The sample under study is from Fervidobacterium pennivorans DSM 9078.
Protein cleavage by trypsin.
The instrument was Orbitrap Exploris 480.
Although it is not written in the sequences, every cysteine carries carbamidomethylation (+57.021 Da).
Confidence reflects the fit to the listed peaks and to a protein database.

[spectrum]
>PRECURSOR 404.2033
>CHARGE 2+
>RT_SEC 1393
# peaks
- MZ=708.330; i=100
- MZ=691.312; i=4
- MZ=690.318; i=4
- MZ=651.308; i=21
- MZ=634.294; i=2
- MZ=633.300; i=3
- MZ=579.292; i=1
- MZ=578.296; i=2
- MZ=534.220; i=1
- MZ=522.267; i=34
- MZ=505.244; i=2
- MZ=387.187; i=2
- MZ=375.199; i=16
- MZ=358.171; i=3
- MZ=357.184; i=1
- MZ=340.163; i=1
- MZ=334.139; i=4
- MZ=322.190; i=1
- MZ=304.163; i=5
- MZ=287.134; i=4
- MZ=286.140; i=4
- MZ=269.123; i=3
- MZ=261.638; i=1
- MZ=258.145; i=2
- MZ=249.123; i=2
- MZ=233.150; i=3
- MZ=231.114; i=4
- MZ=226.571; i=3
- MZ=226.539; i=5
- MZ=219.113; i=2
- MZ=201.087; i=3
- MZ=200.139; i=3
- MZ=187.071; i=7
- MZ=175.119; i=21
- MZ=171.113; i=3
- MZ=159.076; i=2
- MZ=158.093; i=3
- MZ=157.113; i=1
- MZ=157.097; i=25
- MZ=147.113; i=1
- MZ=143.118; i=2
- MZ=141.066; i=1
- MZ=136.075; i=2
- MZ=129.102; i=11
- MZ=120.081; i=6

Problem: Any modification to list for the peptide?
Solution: Negative.

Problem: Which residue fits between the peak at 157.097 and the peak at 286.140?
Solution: A gap of 129.043 fits glutamate (E), residue mass 129.043.

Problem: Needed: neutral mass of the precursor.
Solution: That works out to 806.392 Da: (m/z − 1.00728) × 2.

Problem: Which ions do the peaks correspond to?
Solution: y1 +R at 175.12 | y2 +E at 304.16 | y3 +A at 375.20 | y4 +F at 522.27 | y4++ at 261.64 | y5 +E at 651.31 | y6 +G at 708.33 | b2 +VG at 157.10 | b3 +E at 286.14 | y1-NH3 at 158.09 | y2-NH3 at 287.13 | y3-H2O at 357.18 | y3-NH3 at 358.17 | y4-NH3 at 505.24 | y6-H2O at 690.32 | y6-NH3 at 691.31 | a2 at 129.10 | a3 at 258.15 | int GE-CO at 159.08 | int GE at 187.07 | int AE at 201.09 | int FA at 219.11 | int GEF at 334.14 | immonium F at 120.08

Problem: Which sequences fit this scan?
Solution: VGEFAER
Confidence in the match: 0.99

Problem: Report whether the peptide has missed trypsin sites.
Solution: Count: 0.

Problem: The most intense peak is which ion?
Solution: At m/z 708.330: y6, corresponding to the last 6 residues (GEFAER), charge 1+.

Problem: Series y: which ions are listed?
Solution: y1, y2, y3, y4, y5 and y6.